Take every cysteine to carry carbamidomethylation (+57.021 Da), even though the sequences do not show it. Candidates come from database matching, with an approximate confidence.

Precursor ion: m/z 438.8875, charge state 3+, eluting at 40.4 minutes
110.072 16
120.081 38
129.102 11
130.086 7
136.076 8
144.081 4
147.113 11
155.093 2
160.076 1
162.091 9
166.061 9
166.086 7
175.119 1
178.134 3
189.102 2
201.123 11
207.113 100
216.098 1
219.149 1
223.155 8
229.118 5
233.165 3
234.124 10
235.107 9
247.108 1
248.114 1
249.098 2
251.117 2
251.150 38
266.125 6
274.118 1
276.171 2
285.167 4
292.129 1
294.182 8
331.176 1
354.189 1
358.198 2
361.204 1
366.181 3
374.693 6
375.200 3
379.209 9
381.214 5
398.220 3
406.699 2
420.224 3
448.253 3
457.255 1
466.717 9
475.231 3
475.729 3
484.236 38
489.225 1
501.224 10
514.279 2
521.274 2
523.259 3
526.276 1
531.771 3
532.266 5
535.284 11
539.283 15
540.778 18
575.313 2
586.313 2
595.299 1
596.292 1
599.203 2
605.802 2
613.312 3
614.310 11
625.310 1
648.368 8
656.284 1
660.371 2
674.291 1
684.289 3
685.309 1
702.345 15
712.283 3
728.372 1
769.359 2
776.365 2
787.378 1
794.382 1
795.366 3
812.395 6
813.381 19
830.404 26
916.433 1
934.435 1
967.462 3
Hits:
- SFLHQYTGSFK - 99%
Cleavages seen: 9 of 10; Protein match: Cyclin-dependent kinase 17 (CDK17, Q00537)
Peak assignments: Imm-H (110.072), Imm-F (120.081), y1-H2O (129.102), y1-NH3 (130.086), Imm-Y (136.076), y1 (147.113), a2 (207.113), internal-LH-CO (223.155), b4-H2O++ (234.124), b2 (235.107), internal-LH (251.150), internal-HQ (266.125), y2-H2O (276.171), internal-QY (292.129), y2 (294.182), internal-LHQ (379.209), y3 (381.214), internal-FLH (398.220), y7-H2O++ (406.699), y4-H2O (420.224), y8-H2O++ (475.231), y8-H2O++ M+1 (475.729), y8++ (484.236), y5-H2O (521.274), internal-FLHQ (526.276), y9-H2O++ (531.771), y9-NH3++ (532.266), y5 (539.283), y9++ (540.778), b5-H2O (595.299), y10-NH3++ (605.802), b5 (613.312), y10++ (614.310), y6 (702.345), y7-H2O (812.395), y7-NH3 (813.381), y7 (830.404), b8-H2O (916.433), b8 (934.435), y8 (967.462)

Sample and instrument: Derived from Homo sapiens. The data were collected using HCD fragmentation.